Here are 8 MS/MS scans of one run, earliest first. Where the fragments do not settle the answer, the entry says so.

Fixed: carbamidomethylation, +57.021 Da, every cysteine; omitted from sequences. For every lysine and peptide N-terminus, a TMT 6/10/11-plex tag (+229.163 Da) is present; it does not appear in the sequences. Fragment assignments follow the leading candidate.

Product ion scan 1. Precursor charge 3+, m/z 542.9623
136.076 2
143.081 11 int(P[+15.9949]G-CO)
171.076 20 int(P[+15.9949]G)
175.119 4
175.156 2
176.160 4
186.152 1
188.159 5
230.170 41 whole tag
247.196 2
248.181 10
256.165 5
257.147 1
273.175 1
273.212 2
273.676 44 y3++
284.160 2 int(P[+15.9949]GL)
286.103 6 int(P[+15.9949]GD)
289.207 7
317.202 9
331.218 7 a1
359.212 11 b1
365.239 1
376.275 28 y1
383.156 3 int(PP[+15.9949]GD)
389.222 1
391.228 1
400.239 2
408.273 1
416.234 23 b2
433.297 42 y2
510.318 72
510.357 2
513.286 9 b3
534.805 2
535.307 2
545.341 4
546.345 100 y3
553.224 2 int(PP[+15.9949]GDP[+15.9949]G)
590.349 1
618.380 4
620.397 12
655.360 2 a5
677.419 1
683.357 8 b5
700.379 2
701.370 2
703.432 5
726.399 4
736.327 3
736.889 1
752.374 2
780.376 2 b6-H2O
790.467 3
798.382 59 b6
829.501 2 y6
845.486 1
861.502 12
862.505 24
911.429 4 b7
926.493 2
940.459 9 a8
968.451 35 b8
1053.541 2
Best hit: EGPP[+15.9949]GDP[+15.9949]GLP[+15.9949]GK
Probability correct: 75%
Not ruled out: another sequence or form, probability 25%

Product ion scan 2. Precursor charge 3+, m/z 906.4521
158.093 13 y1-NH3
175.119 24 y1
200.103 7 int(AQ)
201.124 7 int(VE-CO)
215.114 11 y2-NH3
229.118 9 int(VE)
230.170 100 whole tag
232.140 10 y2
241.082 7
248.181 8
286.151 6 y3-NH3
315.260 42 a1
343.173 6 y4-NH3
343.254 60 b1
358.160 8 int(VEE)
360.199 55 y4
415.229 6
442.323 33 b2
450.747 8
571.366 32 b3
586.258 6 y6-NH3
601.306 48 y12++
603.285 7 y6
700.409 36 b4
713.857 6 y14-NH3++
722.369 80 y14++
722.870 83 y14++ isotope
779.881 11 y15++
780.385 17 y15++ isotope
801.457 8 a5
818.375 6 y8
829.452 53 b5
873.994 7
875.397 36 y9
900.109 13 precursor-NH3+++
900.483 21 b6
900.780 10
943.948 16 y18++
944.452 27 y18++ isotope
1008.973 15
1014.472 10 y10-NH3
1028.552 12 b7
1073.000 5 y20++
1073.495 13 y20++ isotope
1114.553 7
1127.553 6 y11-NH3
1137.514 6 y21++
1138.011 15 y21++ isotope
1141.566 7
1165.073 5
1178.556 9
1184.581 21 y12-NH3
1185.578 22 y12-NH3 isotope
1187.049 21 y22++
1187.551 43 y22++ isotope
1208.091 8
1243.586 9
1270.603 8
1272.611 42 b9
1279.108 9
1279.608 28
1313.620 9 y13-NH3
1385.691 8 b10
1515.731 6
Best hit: IVEEEAQEDLEGLRGSQNEGAGR selected as M+2
Probability correct: 99%
Modified residues: only the fixed ones

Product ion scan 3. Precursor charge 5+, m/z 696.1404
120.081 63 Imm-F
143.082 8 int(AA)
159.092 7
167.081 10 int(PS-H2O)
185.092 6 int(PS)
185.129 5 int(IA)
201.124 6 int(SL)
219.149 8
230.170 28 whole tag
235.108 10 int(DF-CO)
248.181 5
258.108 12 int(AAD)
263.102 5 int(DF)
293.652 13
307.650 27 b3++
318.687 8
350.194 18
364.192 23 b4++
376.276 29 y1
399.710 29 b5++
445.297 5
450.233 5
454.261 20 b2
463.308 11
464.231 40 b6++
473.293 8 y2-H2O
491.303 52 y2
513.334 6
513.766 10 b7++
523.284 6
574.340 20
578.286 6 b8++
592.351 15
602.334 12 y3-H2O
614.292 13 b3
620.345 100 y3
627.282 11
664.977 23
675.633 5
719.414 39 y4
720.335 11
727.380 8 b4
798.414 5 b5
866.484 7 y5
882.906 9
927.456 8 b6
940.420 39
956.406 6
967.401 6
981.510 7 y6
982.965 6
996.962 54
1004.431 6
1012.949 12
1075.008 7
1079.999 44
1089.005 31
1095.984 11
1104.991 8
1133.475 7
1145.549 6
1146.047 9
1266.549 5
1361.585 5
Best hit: SHCIAEVENDEM[+15.9949]PADLPSLAADFVES[+27.9949]K
Probability correct: 65%
Not ruled out: SHCIAEVENDEMP[+15.9949]ADLPSLAADFVES[+27.9949]K, probability 10%; SHCIAEVENDEMPADLP[+15.9949]SLAADFVES[+27.9949]K, probability 10%

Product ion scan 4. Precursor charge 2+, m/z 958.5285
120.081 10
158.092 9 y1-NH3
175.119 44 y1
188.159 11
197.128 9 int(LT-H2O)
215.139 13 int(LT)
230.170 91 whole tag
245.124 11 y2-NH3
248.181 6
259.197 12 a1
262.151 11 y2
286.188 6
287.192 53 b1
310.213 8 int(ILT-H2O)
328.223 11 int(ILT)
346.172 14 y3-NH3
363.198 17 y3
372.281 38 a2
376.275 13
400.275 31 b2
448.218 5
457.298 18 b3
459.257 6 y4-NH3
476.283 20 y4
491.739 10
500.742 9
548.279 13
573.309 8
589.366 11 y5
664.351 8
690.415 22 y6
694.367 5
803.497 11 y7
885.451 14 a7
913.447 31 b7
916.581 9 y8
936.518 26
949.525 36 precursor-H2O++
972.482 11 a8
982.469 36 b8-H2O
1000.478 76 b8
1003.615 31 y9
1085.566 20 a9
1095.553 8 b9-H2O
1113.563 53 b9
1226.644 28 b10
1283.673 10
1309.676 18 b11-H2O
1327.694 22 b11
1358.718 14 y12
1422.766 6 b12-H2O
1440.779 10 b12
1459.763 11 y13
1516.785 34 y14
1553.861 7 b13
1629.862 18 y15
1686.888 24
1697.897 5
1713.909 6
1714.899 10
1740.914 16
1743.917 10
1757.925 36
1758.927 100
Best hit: GLGTD[-18.0106]EESILTLLTSR
Probability correct: 45%
Not ruled out: GLGTDE[-18.0106]ESILTLLTSR, probability 20%; GLGTDEE[-18.0106]SILTLLTSR, probability 20%

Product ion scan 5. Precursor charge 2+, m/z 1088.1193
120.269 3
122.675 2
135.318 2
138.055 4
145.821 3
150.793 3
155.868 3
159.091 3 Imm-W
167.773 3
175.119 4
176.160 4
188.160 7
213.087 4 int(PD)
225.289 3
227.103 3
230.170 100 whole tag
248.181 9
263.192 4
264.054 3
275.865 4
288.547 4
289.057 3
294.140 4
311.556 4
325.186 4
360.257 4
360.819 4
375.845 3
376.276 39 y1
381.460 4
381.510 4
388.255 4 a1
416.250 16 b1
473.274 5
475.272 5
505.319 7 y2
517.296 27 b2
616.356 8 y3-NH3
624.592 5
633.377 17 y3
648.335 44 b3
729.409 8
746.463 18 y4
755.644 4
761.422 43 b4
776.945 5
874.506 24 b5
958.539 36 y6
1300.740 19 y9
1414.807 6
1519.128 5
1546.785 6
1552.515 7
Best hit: WTMLITQLPDIQEK selected as M+1
Probability correct: 99%
Modified residues: only the fixed ones

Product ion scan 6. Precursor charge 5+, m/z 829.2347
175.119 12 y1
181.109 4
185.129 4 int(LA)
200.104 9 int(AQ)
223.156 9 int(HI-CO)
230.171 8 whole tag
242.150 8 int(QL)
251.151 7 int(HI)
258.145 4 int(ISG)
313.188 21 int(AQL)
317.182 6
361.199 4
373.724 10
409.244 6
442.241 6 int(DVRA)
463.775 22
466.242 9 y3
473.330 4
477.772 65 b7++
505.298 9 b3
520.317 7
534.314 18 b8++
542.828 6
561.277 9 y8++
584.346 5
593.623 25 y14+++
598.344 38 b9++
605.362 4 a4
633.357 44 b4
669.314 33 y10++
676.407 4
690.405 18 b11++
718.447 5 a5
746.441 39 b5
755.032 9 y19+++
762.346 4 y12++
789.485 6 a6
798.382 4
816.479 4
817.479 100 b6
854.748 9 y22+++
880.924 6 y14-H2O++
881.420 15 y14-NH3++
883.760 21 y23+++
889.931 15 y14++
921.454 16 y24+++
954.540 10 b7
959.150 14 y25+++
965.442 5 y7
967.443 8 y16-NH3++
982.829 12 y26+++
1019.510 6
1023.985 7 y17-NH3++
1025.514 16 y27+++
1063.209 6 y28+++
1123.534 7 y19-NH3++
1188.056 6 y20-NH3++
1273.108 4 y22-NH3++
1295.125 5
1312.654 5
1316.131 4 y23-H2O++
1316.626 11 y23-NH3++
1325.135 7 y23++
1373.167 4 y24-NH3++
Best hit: FGAQLAHIQALISGIEAQLGDVRADSERQNQEYQR selected as M+1
Probability correct: 99%
Modified residues: only the fixed ones

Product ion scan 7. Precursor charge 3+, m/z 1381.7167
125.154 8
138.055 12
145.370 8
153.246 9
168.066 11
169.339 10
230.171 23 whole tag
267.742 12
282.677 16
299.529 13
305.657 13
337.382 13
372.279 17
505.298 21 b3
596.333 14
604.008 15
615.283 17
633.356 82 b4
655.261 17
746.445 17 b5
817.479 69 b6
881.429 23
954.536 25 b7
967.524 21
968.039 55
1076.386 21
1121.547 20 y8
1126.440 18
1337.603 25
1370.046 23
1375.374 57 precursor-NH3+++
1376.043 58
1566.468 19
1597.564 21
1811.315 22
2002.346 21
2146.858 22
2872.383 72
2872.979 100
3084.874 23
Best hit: FGAQLAHIQALISGIEAQLGDVRADSERQNQEYQR selected as M+2
Probability correct: 50%
Not ruled out: another sequence or form, probability 50%

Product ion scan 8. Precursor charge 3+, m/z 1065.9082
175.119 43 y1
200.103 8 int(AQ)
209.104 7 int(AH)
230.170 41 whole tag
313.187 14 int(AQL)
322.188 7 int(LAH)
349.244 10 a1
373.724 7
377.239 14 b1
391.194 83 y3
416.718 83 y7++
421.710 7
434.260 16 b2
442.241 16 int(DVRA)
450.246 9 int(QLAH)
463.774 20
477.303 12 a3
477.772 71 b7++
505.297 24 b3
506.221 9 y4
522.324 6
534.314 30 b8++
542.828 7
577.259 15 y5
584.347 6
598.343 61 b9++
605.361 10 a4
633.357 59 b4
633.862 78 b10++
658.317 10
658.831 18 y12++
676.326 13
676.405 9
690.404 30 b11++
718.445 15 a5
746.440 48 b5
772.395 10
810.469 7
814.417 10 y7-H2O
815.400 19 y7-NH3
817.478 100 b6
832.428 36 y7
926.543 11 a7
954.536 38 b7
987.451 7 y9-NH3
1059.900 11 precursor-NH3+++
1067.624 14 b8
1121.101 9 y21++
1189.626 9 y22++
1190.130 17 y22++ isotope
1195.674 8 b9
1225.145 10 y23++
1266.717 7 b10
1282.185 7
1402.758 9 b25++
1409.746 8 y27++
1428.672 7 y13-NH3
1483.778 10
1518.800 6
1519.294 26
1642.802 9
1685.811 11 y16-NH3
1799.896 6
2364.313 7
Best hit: FGAQLAHIQALISGIEAQLGDVRADSER selected as M+1
Probability correct: 99%
Modified residues: only the fixed ones

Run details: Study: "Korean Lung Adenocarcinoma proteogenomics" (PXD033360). The origin of the sample is Homo sapiens. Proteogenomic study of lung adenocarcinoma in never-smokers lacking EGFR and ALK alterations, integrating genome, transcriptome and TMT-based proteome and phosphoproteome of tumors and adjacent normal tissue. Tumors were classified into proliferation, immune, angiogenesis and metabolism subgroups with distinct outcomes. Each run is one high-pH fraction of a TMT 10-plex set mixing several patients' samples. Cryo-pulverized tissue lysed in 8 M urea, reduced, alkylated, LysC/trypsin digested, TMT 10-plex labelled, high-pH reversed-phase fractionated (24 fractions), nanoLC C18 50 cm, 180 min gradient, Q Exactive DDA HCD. Sample conditions: material: lung tissue; clinical group: never-smoker lung adenocarcinoma without EGFR or ALK alteration; extract: tryptic peptides, high-pH reversed-phase fraction, global proteome; fraction: 22. The protein sample was treated with trypsin for digestion. Spectra were acquired by HCD fragmentation; the instrument was Q Exactive.